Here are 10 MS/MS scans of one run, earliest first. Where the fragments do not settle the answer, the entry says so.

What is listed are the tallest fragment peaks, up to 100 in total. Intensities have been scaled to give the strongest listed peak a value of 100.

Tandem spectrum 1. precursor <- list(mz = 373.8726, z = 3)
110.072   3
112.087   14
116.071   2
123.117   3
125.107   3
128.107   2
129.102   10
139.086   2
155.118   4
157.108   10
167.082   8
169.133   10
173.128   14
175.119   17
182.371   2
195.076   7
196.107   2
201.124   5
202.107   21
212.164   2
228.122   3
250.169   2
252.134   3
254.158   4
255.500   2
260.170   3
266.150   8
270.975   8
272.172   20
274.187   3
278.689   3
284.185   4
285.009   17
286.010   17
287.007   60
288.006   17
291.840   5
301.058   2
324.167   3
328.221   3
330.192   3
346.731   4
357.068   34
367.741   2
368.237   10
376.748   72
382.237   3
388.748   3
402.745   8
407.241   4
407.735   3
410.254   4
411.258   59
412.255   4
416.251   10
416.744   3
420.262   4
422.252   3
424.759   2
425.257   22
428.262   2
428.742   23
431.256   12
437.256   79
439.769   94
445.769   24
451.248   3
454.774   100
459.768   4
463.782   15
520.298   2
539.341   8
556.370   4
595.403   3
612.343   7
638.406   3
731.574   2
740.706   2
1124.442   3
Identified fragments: y_1 at 175.119 | y_2 at 272.172 | y_4 at 556.370 | y_4++ at 278.689 | y_5++ at 328.221 | y_6++ at 376.748 | b_2 at 201.124 | y_1-H2O at 157.108 | y_4-NH3 at 539.341 | y_5-NH3 at 638.406 | y_6-NH3++ at 368.237 | y_7-H3PO4++ at 411.258 | y_7-H2O++ at 451.248 | y_8-H3PO4++ at 454.774 | a_2 at 173.128 | immonium R-NH3 at 112.087
Call: LSS(+79.97)PVKRPR (prob. 99%)

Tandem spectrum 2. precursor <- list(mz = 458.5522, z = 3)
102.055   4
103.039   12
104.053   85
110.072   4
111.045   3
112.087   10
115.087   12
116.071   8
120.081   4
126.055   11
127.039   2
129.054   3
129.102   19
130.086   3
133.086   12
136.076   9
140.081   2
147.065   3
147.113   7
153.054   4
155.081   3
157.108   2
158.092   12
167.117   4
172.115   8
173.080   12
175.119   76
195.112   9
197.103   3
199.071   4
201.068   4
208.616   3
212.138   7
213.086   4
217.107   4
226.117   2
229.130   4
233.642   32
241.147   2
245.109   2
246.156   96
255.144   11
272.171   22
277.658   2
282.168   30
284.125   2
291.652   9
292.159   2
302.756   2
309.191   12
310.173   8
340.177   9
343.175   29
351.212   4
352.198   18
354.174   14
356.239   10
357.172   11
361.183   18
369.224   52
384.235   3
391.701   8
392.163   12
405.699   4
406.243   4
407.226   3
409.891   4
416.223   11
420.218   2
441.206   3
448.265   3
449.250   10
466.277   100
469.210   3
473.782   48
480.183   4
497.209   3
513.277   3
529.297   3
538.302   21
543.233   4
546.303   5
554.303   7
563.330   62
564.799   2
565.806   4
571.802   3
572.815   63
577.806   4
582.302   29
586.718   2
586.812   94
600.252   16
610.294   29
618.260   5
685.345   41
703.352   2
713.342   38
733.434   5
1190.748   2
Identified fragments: y_1 at 175.119 | y_2 at 272.171 | y_3 at 369.224 | y_4 at 466.277 | y_4++ at 233.642 | y_5 at 563.330 | y_5++ at 282.168 | y_7 at 733.434 | y_9++ at 473.782 | y_10++ at 538.302 | y_1-H2O at 157.108 | y_1-NH3 at 158.092 | y_2-NH3 at 255.144 | y_3-H2O at 351.212 | y_3-NH3 at 352.198 | y_4-H2O at 448.265 | y_4-NH3 at 449.250 | y_5-NH3 at 546.303 | y_10-H2O++ at 529.297 | y_11-H3PO4++ at 572.815 | b_2-H3PO4 at 201.068 | b_5-H3PO4 at 543.233 | b_6-H3PO4 at 600.252 | b_7-H3PO4 at 713.342 | b_7-H3PO4++ at 357.172 | b_8-H3PO4++ at 405.699 | int PP-CO at 167.117 | int PP at 195.112 | int GRGL at 384.235 | immonium E at 102.055 | immonium M at 104.053 | immonium R-NH3 at 112.087
Call: MS(+79.97)EGRGLPPPPR (prob. 99%)

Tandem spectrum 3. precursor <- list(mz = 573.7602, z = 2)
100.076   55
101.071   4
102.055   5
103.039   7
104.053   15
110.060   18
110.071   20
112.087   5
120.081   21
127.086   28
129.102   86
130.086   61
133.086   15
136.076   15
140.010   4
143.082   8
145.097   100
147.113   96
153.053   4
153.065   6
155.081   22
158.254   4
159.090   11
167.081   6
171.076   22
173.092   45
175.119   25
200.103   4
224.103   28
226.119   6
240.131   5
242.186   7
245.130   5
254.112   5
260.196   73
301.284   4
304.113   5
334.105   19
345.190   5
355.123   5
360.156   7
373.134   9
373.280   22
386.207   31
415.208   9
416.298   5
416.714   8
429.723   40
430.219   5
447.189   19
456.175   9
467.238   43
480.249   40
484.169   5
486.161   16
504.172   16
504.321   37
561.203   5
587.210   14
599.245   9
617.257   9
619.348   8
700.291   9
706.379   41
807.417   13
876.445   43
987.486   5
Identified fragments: y_1 at 147.113 | y_2 at 260.196 | y_3 at 373.280 | y_4 at 504.321 | y_5 at 619.348 | y_6 at 706.379 | b_2 at 173.092 | y_1-H2O at 129.102 | y_1-NH3 at 130.086 | y_2-H2O at 242.186 | y_8-H3PO4 at 876.445 | b_2-H2O at 155.081 | a_2 at 145.097 | int ML at 245.130 | int TSD at 304.113 | int SDM at 334.105 | int DML at 360.156 | int SDML at 447.189 | immonium M at 104.053
Call: ATS(+79.97)TSDMLLK (prob. 95%)

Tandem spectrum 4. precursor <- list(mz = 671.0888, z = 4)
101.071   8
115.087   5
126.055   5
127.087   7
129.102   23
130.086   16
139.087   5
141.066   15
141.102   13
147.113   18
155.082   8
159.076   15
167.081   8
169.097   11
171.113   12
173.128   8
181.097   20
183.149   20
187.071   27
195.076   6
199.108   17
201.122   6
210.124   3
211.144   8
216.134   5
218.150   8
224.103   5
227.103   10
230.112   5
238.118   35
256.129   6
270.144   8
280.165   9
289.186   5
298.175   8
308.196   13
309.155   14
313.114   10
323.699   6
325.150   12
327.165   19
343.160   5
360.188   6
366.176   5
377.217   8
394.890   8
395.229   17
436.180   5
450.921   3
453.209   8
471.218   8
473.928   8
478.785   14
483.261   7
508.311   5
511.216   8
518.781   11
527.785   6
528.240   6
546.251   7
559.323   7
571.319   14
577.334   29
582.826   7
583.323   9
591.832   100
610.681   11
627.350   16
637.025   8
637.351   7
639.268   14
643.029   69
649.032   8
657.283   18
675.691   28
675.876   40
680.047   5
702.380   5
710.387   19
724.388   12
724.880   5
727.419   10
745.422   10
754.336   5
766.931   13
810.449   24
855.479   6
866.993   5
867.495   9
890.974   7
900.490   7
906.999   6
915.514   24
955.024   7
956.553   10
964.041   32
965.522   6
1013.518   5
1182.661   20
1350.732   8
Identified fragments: y_1 at 147.113 | y_2 at 218.150 | y_3 at 289.186 | y_6 at 571.319 | y_7 at 727.419 | y_9++ at 478.785 | y_11 at 1182.661 | y_11++ at 591.832 | y_11+++ at 394.890 | y_12++ at 627.350 | y_13++ at 675.876 | y_13+++ at 450.921 | y_19+++ at 675.691 | b_2 at 187.071 | b_7 at 657.283 | b_8 at 754.336 | y_1-H2O at 129.102 | y_1-NH3 at 130.086 | y_2-NH3 at 201.122 | y_7-NH3 at 710.387 | y_11-H2O++ at 582.826 | y_11-NH3++ at 583.323 | y_15-H3PO4++ at 766.931 | y_16-H3PO4++ at 810.449 | y_17-H3PO4++ at 866.993 | y_18-H3PO4++ at 915.514 | y_19-H3PO4++ at 964.041 | b_4-H2O at 313.114 | b_6-H2O at 511.216 | b_7-H2O at 639.268 | a_2 at 159.076 | int GP-CO at 127.087 | int PA-CO at 141.102 | int GP at 155.082 | int PA at 169.097 | int PT-CO at 171.113 | int PT-H2O at 181.097 | int PL-CO at 183.149 | int PT at 199.108 | int PL at 211.144 | int PE at 227.103 | int TQ at 230.112 | int GPT-H2O at 238.118 | int GPT at 256.129 | int PLS-H2O at 280.165 | int PLS at 298.175 | int PPL at 308.196 | int PTQ-H2O at 309.155 | int PTQ at 327.165 | int SGPT at 343.160 | int PPLS at 395.229 | int PPLSL at 508.311 | immonium Q at 101.071 | y_17-H3PO4++ iso1 at 867.495
Call: ADSGPTQPPLSLS(+79.97)PAPETKRPGQAAK (prob. 99%)

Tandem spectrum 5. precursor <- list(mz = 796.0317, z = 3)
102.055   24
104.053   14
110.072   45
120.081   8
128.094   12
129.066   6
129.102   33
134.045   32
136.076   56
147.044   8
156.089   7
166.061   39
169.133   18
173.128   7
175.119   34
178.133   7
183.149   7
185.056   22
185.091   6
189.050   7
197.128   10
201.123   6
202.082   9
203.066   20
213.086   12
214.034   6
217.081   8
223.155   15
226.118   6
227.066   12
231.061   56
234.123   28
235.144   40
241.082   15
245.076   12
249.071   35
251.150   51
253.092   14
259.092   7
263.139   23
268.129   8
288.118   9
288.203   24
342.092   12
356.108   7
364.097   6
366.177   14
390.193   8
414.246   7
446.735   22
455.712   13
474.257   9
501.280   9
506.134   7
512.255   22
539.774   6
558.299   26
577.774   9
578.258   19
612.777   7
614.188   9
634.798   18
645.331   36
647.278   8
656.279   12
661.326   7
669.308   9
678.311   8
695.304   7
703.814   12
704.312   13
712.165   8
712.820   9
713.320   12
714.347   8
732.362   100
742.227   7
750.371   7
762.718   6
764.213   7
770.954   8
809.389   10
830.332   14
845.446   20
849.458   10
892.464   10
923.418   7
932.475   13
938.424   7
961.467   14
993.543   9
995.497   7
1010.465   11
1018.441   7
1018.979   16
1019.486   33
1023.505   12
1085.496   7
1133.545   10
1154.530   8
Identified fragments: y_1 at 175.119 | y_2 at 288.203 | y_6 at 656.279 | y_8 at 830.332 | b_2 at 251.150 | b_3 at 366.177 | b_7 at 892.464 | b_7++ at 446.735 | b_8 at 1023.505 | b_8++ at 512.255 | b_9++ at 577.774 | b_10++ at 634.798 | b_11++ at 678.311 | y_4-H2O at 414.246 | y_5-H3PO4 at 501.280 | y_6-H3PO4 at 558.299 | y_7-H3PO4 at 645.331 | y_8-H3PO4 at 732.362 | y_9-H3PO4 at 845.446 | y_10-H3PO4 at 932.475 | y_12-H3PO4 at 1133.545 | y_18-H3PO4++ at 961.467 | y_19-H3PO4++ at 1018.979 | b_11-H2O++ at 669.308 | b_12-H2O++ at 712.820 | b_12-NH3++ at 713.320 | a_2 at 223.155 | int SI-CO at 173.128 | int SI at 201.123 | int NS at 202.082 | int HD at 253.092 | immonium E at 102.055 | immonium M at 104.053 | immonium H at 110.072 | y_19-H3PO4++ iso1 at 1019.486
Call: IHDLREQMMNSSISSGS(+79.97)GSLR as its M+1 isotope (prob. 90%)

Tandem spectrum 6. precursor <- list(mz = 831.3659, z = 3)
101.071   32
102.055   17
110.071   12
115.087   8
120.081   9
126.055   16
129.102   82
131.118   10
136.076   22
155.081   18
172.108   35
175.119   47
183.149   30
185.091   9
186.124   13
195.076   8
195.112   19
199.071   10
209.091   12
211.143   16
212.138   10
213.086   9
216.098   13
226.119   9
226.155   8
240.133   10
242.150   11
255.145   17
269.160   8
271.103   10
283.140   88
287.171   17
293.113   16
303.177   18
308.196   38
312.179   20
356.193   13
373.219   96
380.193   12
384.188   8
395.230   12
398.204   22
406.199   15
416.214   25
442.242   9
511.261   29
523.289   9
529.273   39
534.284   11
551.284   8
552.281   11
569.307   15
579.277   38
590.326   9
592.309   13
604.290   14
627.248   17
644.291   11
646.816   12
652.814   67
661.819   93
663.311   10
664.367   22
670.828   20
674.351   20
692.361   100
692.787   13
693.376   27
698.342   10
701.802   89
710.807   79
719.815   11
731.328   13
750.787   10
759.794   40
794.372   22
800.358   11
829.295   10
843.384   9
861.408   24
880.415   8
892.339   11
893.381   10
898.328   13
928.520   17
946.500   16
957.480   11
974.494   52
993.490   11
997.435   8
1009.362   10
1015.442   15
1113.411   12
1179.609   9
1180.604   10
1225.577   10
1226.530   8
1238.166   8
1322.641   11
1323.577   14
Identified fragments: y_1 at 175.119 | y_3 at 373.219 | y_5 at 627.248 | y_13++ at 759.794 | b_3 at 287.171 | b_4 at 416.214 | b_5 at 579.277 | b_6 at 692.361 | b_9 at 974.494 | y_3-NH3 at 356.193 | y_4-H3PO4 at 442.242 | y_5-H3PO4 at 529.273 | y_7-H3PO4 at 731.328 | y_8-H3PO4 at 898.328 | y_10-H3PO4 at 1113.411 | y_13-H3PO4++ at 710.807 | y_13-H2O++ at 750.787 | b_3-H2O at 269.160 | b_4-H2O at 398.204 | b_6-H2O at 674.351 | a_5 at 551.284 | a_6 at 664.367 | a_9 at 946.500 | int PGQ at 283.140 | int PPL at 308.196 | int PGQP at 380.193 | int PPLS at 395.230 | int EYI at 406.199 | int PPLSQ at 523.289 | int PGQPPL at 590.326 | immonium Q at 101.071 | immonium E at 102.055 | immonium Y at 136.076
Call: TGKEYIPGQPPLSQS(+79.97)SDSS(+79.97)PTR (prob. 80%); or TGKEYIPGQPPLS(+79.97)QSSDSS(+79.97)PTR (prob. 10%); or TGKEYIPGQPPLSQS(+79.97)SDS(+79.97)SPTR (prob. 5%)
The fragments leave the site open.

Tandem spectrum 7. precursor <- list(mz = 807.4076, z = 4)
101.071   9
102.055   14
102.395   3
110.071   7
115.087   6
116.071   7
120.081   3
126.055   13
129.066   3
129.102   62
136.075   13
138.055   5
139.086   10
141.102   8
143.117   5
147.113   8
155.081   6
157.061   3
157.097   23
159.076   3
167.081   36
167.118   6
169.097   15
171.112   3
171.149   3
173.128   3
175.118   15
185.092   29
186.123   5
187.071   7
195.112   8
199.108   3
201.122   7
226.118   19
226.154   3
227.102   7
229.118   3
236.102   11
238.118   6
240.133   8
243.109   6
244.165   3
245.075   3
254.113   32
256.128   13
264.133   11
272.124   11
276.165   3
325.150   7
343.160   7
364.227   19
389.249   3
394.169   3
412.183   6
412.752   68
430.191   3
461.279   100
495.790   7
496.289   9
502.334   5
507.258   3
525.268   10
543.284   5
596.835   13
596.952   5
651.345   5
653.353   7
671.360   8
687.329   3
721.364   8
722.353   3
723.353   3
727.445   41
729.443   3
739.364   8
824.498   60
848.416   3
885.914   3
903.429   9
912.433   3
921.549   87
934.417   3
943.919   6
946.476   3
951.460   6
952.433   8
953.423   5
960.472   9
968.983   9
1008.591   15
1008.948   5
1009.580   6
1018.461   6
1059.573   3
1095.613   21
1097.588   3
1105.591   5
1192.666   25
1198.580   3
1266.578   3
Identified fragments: y_1 at 175.118 | y_2 at 276.165 | y_3 at 389.249 | y_4 at 502.334 | y_6 at 727.445 | y_6++ at 364.227 | y_7 at 824.498 | y_7++ at 412.752 | y_8 at 921.549 | y_8++ at 461.279 | y_10 at 1095.613 | y_11 at 1192.666 | y_11++ at 596.835 | b_2 at 187.071 | y_3-H2O++ at 186.123 | y_9-H2O++ at 495.790 | b_5-NH3 at 525.268 | b_18-H3PO4++ at 912.433 | b_19-H3PO4++ at 968.983 | a_1 at 102.055 | a_2 at 159.076 | int PA-CO at 141.102 | int GL-CO at 143.117 | int PS-CO at 157.097 | int PS-H2O at 167.081 | int PP-CO at 167.118 | int PA at 169.097 | int GL at 171.112 | int SL-CO at 173.128 | int PS at 185.092 | int PP at 195.112 | int PT at 199.108 | int SL at 201.122 | int PQ at 226.118 | int KP at 226.154 | int PAS-H2O at 238.118 | int NQ at 243.109 | int PSS-H2O at 254.113 | int PAS at 256.128 | int PSS at 272.124 | int PASS at 343.160 | int PASSS at 430.191 | immonium Q at 101.071
Call: EGLKNQS(+79.97)PTEAEKPASSSLPSSPPPQLLTR (prob. 90%)

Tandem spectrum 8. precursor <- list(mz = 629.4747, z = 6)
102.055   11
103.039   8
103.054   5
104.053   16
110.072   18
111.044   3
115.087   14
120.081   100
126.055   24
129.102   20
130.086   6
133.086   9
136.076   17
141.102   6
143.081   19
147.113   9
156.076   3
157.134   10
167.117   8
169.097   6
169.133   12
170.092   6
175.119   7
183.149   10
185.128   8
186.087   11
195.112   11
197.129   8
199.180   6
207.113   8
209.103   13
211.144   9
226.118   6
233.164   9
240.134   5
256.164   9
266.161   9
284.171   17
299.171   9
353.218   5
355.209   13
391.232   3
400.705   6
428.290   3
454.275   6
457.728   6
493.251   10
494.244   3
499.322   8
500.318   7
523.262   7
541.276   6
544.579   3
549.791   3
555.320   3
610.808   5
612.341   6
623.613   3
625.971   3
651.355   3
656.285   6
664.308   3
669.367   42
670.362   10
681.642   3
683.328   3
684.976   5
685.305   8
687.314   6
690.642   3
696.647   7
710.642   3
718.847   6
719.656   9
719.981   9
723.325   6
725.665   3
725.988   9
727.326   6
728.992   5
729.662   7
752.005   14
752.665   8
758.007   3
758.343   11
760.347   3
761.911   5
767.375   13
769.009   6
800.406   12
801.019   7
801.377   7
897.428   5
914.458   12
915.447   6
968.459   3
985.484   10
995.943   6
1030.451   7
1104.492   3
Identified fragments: y_1 at 147.113 | y_2 at 284.171 | y_3 at 355.209 | y_4 at 454.275 | y_5 at 555.320 | y_6 at 612.341 | y_7 at 669.367 | y_8 at 800.406 | y_8++ at 400.705 | y_9 at 914.458 | y_9++ at 457.728 | y_10 at 985.484 | y_10++ at 493.251 | y_11++ at 549.791 | y_15++ at 767.375 | y_20+++ at 684.976 | b_2 at 143.081 | b_3 at 256.164 | b_4 at 353.218 | y_1-H2O at 129.102 | y_1-NH3 at 130.086 | y_2-H2O at 266.161 | y_7-H2O at 651.355 | y_9-NH3 at 897.428 | y_10-NH3 at 968.459 | y_11-NH3++ at 541.276 | a_2 at 115.087 | int AI-CO at 157.134 | int PP-CO at 167.117 | int PV-CO at 169.133 | int IP-CO at 183.149 | int AI at 185.128 | int AN at 186.087 | int PP at 195.112 | int PV at 197.129 | int AH at 209.103 | int IP at 211.144 | int LAN at 299.171 | int PPPV at 391.232 | immonium E at 102.055 | immonium M at 104.053 | immonium H at 110.072 | immonium F at 120.081 | immonium Y at 136.076 | y_20+++ iso1 at 685.305
Call: AAIPPPVYEEQDRPRS(+79.97)PTGPSNSFLANMGGTVAHK (prob. 65%); or AAIPPPVYEEQDRPRSPT(+79.97)GPSNSFLANMGGTVAHK (prob. 10%); or AAIPPPVYEEQDRPRSPTGPS(+79.97)NSFLANMGGTVAHK (prob. 5%); or another sequence or form (prob. 20%)
The fragments leave the site open.

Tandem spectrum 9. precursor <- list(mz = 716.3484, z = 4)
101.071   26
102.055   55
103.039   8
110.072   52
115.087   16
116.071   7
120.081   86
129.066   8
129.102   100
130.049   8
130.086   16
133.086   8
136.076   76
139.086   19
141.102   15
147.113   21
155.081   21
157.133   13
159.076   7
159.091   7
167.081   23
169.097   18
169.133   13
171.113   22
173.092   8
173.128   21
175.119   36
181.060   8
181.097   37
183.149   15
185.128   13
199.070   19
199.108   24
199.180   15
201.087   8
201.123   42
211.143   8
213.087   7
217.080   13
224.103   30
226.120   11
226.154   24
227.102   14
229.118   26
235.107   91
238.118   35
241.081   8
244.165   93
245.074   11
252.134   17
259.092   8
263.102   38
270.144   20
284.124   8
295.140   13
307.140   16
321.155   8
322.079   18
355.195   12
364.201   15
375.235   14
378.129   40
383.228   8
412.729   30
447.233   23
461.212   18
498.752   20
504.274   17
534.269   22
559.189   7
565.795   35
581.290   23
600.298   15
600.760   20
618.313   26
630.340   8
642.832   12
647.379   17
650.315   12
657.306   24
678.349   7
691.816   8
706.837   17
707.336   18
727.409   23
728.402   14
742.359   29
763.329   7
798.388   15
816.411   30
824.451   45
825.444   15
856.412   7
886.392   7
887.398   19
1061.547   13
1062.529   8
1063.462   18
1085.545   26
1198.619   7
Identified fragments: y_1 at 147.113 | y_2 at 244.165 | y_6 at 630.340 | y_7++ at 364.201 | y_8 at 824.451 | y_8++ at 412.729 | b_6 at 618.313 | b_8 at 816.411 | b_11 at 1085.545 | b_12 at 1198.619 | y_1-H2O at 129.102 | y_1-NH3 at 130.086 | y_2-H2O at 226.154 | y_3-H2O at 355.195 | y_9-H3PO4++ at 447.233 | y_11-H3PO4 at 1061.547 | y_14-H3PO4++ at 691.816 | b_6-H2O at 600.298 | b_8-H2O at 798.388 | b_10-H2O++ at 498.752 | b_11-H2O++ at 534.269 | int APG at 226.120 | int PPG at 252.134 | int PTA at 270.144 | int PGS(+79.97) at 322.079 | int PTAI at 383.228 | int PPGSLE at 581.290 | immonium E at 102.055
Call: KADTTTPTPTAILAPGS(+79.97)PAS(+79.97)PPGSLEPK (prob. 85%); or another sequence or form (prob. 15%)

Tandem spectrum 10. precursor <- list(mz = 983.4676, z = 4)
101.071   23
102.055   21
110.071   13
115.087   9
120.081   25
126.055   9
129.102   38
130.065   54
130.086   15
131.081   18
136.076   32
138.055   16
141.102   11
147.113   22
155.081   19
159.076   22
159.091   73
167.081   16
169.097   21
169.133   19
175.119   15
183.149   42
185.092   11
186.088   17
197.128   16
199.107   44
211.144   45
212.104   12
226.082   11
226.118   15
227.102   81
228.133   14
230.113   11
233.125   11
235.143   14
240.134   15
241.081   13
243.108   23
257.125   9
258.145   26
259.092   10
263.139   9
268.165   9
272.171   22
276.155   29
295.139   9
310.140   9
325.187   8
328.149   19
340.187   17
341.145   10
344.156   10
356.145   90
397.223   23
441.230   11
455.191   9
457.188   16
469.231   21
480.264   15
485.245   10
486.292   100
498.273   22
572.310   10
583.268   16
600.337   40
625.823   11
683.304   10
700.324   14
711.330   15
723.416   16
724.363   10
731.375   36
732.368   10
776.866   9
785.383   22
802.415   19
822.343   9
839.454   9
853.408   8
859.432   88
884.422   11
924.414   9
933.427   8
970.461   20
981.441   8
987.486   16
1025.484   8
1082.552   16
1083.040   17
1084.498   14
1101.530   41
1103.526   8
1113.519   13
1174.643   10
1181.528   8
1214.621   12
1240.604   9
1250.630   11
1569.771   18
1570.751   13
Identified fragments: y_1 at 147.113 | y_2 at 276.155 | y_4 at 486.292 | y_5 at 600.337 | y_6 at 731.375 | y_7 at 802.415 | y_8 at 859.432 | y_9 at 987.486 | y_10 at 1101.530 | y_11 at 1214.621 | y_14 at 1569.771 | y_14++ at 785.383 | b_2 at 159.076 | b_4 at 344.156 | b_7 at 700.324 | b_18++ at 981.441 | y_1-H2O at 129.102 | y_1-NH3 at 130.086 | y_2-H2O at 258.145 | y_9-NH3 at 970.461 | y_9-H2O++ at 485.245 | y_10-NH3 at 1084.498 | y_14-NH3++ at 776.866 | b_5-H2O at 455.191 | b_7-NH3 at 683.304 | b_10-H2O at 1025.484 | b_12-H3PO4 at 1240.604 | b_17-NH3++ at 924.414 | a_2 at 131.081 | int AGQ at 257.125 | int PET-H2O at 310.140 | int NPL at 325.187 | int PET at 328.149 | int PLE at 340.187 | int PEE at 356.145 | int PLW at 397.223 | int PEEI at 469.231 | int PLWT at 498.273 | int PEEIN at 583.268 | int PEEINQ at 711.330 | int PLWTPE at 724.363 | immonium Q at 101.071 | immonium E at 102.055 | immonium W at 159.091
Call: SAGQENLETLKS(+79.97)PETQAPLWTPEEINQGAMNPLEK (prob. 55%); or SAGQENLET(+79.97)LKSPETQAPLWTPEEINQGAMNPLEK (prob. 30%); or another sequence or form (prob. 15%)
The fragments leave the site open.

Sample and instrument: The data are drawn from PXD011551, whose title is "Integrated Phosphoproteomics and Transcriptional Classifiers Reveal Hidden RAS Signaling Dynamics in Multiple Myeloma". Sampled organism(s): Homo sapiens. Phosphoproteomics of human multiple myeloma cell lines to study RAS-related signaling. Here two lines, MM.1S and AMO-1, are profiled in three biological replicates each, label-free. Cleaved with trypsin. Fragmentation: HCD; instrument: Q Exactive Plus.